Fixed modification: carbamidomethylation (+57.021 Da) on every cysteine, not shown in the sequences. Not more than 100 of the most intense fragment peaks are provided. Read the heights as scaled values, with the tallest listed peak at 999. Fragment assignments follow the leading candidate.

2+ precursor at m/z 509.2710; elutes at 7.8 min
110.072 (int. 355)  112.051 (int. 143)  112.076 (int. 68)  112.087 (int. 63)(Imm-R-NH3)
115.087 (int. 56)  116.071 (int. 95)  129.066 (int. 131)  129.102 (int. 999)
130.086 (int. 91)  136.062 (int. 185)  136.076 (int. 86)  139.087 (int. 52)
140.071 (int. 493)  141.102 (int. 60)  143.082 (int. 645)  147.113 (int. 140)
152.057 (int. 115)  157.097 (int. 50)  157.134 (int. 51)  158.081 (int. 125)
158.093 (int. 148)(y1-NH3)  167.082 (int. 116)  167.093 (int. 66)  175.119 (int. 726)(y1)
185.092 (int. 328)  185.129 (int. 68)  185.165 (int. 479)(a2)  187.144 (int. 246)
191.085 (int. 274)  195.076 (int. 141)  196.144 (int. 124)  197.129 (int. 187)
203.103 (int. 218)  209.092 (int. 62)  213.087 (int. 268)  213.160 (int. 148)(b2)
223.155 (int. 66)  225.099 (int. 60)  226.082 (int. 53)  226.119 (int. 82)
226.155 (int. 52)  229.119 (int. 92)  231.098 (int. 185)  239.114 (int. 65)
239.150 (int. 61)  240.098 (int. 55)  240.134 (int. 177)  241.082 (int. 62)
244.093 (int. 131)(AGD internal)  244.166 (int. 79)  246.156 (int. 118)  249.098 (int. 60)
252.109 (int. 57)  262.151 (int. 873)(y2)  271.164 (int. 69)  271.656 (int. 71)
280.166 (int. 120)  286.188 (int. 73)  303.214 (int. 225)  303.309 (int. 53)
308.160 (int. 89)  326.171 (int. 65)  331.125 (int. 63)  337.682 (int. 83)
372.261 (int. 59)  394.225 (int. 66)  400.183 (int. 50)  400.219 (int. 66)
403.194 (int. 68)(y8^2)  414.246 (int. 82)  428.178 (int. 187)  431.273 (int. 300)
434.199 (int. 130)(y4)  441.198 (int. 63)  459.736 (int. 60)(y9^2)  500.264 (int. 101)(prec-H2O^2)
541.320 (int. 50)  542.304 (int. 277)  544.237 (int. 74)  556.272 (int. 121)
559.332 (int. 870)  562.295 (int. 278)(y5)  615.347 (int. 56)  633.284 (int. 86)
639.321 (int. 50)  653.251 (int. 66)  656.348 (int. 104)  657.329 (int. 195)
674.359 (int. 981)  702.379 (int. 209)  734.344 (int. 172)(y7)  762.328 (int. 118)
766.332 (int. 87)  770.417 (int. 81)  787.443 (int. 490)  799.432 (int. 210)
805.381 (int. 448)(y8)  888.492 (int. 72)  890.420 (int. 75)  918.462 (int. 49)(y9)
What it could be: {"VLAGDKGDSR": "95%"}
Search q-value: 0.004
Precursor neutral mass: 1016.527 Da
Likely also present: ETLDQQKR (2+, m/z 509.27): 231.098 = b2, 303.214 = y2, 431.273 = y3, 559.332 = y4, 674.359 = y5, 787.443 = y6, 888.492 = y7

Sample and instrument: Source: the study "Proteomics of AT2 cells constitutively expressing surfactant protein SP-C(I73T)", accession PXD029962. Organism of origin: Mus musculus. Experimental condition: strain: C57BL/6J; material: isolated lung alveolar type 2 cells; genotype: wild type (WT/CreERT). Enzyme used for proteolysis: trypsin. Fragmentation was carried out by HCD, with Q Exactive HF as the instrument.